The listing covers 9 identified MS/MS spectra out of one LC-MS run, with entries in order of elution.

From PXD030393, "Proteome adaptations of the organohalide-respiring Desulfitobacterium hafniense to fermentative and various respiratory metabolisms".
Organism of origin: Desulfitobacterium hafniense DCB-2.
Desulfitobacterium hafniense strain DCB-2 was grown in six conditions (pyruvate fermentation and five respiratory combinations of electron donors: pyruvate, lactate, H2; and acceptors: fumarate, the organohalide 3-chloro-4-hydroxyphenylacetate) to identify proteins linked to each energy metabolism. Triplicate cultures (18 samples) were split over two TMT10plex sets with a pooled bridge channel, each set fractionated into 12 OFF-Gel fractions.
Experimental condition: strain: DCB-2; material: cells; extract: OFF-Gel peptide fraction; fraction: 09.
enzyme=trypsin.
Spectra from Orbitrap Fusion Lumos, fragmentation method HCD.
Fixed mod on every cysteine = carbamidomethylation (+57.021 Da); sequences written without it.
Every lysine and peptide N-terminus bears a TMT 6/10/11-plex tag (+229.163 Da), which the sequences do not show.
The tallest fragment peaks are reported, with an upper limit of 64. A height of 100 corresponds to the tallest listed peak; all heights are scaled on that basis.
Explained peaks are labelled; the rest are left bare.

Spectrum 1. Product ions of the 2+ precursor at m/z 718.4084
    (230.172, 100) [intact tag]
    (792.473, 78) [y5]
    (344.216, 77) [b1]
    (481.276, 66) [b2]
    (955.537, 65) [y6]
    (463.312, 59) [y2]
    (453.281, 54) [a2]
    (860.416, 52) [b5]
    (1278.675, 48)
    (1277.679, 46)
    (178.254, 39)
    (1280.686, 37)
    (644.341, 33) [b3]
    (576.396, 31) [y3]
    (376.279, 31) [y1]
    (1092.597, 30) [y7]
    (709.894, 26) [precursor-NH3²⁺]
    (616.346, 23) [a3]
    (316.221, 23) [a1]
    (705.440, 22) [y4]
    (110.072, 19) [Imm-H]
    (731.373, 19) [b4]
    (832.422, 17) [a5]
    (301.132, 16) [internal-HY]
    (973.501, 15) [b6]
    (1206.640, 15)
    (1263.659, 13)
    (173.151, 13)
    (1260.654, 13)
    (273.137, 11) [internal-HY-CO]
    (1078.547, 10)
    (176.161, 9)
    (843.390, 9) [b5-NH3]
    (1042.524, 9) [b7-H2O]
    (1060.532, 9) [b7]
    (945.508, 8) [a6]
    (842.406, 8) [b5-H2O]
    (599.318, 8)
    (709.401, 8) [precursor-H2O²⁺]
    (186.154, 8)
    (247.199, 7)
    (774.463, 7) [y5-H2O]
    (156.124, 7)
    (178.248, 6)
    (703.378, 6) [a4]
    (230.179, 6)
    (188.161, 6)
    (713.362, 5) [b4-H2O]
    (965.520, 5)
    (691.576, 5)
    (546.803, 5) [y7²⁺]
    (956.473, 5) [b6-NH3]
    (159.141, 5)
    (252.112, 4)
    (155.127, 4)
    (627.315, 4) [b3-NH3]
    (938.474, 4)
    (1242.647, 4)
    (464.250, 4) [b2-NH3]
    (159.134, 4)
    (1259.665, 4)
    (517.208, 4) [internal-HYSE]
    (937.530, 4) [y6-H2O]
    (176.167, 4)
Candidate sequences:
1. NHYSEISK - high
Matched intensity: 74%
Neutral mass: 1434.802 Da

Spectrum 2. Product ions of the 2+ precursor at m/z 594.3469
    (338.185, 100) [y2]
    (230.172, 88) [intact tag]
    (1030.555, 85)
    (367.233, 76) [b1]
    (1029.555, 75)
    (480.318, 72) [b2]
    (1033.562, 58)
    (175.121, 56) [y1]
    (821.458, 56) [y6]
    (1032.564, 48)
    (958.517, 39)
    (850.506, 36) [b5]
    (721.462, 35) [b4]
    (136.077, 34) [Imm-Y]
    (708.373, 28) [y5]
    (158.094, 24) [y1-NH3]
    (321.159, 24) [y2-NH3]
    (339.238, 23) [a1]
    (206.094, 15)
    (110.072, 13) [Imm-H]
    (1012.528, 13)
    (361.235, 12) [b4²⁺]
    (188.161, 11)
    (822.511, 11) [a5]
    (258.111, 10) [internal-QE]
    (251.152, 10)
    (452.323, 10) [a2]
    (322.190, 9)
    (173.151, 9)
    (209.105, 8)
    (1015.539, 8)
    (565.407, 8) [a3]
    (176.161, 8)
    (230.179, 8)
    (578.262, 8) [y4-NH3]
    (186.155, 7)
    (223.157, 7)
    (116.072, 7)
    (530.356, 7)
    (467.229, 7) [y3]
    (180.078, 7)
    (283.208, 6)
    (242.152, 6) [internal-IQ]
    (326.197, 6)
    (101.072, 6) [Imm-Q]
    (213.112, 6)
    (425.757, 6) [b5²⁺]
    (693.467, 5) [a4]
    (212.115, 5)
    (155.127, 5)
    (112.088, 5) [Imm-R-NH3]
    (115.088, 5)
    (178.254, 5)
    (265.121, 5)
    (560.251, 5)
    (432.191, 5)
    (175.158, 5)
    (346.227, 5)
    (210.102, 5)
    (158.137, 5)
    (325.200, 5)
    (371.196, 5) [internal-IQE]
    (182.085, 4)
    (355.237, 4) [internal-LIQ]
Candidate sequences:
1. HLIQEYR - fairly high
Matched intensity: 60%
Neutral mass: 1186.679 Da

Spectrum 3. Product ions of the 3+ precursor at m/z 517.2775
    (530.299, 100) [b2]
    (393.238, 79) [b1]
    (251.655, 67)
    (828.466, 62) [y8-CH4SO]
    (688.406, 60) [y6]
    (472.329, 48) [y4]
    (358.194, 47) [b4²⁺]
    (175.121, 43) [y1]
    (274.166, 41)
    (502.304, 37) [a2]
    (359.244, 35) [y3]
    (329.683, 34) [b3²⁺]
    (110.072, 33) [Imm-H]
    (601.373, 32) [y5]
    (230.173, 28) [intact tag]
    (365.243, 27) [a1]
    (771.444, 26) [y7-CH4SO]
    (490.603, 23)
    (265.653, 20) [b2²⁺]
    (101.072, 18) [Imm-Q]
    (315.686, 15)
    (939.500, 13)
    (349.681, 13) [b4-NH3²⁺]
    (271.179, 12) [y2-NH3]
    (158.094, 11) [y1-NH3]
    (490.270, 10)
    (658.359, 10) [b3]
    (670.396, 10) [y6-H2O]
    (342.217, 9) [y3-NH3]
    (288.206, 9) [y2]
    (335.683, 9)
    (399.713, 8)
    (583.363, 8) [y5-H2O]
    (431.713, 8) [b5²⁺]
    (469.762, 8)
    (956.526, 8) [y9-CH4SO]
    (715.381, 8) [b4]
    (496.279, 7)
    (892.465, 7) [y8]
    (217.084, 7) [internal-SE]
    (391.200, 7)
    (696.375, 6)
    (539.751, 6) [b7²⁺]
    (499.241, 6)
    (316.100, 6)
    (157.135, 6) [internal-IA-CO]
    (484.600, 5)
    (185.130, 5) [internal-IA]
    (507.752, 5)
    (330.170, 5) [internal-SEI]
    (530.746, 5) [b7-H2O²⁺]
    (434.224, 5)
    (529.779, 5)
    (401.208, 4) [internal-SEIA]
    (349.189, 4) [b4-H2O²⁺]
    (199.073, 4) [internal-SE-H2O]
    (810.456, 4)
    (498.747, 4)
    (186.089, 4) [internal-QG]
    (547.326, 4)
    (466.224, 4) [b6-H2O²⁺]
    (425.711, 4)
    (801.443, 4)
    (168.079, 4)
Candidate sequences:
1. YHQGM[+15.9949]SEIALR - high
Matched intensity: 77%
Neutral mass: 1548.811 Da

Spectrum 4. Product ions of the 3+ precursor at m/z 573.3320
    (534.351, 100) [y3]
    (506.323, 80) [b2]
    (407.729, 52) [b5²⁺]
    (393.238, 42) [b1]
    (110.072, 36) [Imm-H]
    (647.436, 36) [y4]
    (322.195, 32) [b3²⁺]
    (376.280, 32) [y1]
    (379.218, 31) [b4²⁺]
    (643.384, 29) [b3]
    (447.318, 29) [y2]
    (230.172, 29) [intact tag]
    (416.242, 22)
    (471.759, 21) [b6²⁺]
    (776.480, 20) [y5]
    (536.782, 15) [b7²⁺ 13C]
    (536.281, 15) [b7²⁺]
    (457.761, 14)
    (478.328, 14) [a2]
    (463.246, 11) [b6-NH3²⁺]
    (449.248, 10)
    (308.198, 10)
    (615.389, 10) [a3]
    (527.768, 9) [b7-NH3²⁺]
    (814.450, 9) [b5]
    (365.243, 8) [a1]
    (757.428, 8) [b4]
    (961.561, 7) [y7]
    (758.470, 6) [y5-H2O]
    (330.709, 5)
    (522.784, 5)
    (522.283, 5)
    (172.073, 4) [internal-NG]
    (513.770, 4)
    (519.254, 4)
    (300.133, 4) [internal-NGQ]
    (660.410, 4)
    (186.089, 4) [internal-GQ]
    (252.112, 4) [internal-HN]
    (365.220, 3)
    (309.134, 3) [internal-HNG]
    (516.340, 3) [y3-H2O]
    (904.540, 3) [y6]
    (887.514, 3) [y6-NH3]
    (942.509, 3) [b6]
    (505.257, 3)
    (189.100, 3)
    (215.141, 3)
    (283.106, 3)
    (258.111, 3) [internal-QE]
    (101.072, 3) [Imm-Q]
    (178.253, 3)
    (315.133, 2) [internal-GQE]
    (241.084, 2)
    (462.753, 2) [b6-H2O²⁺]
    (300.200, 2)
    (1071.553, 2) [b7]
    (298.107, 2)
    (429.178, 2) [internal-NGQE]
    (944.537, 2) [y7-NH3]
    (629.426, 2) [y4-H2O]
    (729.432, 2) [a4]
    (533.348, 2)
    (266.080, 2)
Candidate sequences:
1. YIHNGQEISAK - high
Matched intensity: 87%
Neutral mass: 1716.974 Da

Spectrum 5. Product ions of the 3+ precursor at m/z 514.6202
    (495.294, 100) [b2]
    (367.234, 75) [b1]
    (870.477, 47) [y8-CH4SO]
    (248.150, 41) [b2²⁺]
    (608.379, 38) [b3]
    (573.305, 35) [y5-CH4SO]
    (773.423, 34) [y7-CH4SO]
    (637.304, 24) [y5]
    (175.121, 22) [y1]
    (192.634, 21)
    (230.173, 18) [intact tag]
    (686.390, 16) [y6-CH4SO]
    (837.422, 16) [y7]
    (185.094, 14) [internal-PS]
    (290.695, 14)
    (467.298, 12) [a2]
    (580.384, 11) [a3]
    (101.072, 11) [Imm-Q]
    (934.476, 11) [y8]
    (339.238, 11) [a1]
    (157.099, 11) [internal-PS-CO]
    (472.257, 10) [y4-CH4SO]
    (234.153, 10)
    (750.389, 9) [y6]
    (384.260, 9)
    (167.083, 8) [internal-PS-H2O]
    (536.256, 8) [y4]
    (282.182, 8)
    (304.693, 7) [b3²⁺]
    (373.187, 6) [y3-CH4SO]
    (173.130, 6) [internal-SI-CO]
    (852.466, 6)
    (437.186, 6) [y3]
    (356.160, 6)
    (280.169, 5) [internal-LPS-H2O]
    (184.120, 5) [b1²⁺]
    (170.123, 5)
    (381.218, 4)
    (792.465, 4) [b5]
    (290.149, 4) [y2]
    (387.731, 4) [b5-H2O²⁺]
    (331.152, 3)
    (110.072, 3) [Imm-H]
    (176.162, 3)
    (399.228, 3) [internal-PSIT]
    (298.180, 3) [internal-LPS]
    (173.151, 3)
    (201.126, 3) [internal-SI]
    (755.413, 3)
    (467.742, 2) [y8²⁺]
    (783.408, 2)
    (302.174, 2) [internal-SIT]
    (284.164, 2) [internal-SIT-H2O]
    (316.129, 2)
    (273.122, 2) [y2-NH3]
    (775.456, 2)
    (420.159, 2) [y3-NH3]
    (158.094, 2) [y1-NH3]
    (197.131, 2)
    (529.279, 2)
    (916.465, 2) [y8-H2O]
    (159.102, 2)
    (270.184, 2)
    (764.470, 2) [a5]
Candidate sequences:
1. HQLPSITVM[+15.9949]DR - high
Matched intensity: 86%
Neutral mass: 1540.839 Da

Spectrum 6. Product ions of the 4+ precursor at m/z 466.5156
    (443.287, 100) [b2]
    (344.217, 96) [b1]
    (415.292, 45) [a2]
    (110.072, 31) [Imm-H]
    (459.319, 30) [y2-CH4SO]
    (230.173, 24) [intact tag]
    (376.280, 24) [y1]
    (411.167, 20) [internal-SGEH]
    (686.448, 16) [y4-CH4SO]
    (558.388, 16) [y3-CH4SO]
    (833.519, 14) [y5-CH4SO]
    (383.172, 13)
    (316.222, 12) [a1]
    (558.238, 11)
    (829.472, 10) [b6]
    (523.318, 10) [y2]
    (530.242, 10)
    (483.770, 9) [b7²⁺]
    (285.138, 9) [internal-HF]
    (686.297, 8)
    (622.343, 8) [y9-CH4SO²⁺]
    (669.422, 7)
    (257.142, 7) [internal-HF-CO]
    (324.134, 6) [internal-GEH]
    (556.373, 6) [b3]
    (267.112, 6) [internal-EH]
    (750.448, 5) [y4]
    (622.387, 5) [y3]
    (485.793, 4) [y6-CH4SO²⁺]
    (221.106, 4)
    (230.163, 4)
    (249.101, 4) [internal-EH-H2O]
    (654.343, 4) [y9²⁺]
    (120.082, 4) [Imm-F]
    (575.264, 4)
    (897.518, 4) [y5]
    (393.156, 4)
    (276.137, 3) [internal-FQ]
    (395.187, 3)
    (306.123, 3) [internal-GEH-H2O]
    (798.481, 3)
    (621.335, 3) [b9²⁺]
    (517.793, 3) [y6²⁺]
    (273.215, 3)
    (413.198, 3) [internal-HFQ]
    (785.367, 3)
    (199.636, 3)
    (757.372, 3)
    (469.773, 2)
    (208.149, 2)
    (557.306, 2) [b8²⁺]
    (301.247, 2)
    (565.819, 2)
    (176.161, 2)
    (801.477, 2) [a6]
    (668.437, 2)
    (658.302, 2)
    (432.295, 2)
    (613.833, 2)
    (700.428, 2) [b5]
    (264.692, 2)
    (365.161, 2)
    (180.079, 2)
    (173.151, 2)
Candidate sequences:
1. NVISGEHFQVM[+15.9949]K - high
Matched intensity: 84%
Neutral mass: 1862.033 Da

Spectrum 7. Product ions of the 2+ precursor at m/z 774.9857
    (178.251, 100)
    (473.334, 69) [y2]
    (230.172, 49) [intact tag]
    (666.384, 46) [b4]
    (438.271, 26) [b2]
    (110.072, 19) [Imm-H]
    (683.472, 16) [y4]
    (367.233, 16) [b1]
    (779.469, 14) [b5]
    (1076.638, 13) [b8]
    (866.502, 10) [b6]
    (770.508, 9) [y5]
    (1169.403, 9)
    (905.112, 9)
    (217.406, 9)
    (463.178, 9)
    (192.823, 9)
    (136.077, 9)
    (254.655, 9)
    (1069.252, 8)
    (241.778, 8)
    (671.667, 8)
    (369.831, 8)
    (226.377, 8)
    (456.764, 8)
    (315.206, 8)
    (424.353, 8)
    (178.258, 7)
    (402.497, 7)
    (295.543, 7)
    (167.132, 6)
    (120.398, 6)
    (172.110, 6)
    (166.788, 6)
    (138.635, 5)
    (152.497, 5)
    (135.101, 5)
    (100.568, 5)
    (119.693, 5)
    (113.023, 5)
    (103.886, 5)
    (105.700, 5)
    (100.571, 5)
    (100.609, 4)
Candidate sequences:
1. HALDLSPLPK - high
Matched intensity: 47%
Neutral mass: 1547.957 Da

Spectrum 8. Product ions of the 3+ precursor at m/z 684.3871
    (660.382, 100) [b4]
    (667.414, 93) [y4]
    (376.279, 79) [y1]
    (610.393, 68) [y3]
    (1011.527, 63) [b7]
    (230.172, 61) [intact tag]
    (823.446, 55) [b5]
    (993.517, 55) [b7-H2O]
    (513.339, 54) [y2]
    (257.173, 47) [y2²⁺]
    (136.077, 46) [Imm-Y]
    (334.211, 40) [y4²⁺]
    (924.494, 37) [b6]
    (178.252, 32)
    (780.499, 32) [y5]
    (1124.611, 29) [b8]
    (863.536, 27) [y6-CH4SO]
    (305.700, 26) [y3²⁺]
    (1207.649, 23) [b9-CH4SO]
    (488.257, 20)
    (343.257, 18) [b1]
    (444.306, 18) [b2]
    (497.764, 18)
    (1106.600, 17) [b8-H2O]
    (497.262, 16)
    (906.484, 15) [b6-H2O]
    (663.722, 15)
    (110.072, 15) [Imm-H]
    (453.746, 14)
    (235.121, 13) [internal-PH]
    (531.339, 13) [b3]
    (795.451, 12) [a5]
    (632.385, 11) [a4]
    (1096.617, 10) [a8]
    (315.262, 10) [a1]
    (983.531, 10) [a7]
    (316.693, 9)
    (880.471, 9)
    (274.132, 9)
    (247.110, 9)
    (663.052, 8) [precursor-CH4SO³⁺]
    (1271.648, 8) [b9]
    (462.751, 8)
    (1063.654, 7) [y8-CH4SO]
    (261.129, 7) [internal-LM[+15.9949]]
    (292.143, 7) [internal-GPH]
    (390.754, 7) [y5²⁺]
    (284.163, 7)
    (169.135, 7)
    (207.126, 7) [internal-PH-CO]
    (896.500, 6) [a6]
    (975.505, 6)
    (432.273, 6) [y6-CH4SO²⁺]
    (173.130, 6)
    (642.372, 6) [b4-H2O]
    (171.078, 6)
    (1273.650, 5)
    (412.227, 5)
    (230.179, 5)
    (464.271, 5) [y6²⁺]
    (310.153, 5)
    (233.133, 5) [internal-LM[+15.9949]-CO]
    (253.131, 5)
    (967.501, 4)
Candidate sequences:
1. LTSEYTSLM[+15.9949]IGPHK - high
Matched intensity: 84%
Neutral mass: 2050.139 Da

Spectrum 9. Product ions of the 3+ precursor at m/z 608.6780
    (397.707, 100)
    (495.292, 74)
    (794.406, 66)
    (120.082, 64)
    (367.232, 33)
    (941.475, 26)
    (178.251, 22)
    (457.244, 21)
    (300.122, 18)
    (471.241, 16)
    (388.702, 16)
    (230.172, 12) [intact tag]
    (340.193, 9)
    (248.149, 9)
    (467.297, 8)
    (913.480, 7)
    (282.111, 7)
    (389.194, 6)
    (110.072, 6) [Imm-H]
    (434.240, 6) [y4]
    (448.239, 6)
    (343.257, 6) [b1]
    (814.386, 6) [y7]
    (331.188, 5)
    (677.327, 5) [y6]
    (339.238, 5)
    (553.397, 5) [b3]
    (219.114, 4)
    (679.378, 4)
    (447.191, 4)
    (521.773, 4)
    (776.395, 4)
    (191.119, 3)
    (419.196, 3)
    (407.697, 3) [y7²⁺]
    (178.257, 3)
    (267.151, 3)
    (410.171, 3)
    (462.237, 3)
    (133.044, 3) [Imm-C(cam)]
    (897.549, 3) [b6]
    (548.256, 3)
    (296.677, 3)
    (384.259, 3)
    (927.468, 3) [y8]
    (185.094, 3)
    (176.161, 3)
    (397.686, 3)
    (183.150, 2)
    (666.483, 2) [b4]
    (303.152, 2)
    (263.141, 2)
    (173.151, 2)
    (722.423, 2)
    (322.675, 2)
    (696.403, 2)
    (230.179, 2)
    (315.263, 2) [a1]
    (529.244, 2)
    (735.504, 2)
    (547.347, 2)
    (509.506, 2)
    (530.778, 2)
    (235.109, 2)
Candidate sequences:
1. LPILCALHQDGTTR - fairly high
Matched intensity: 9%
Neutral mass: 1823.012 Da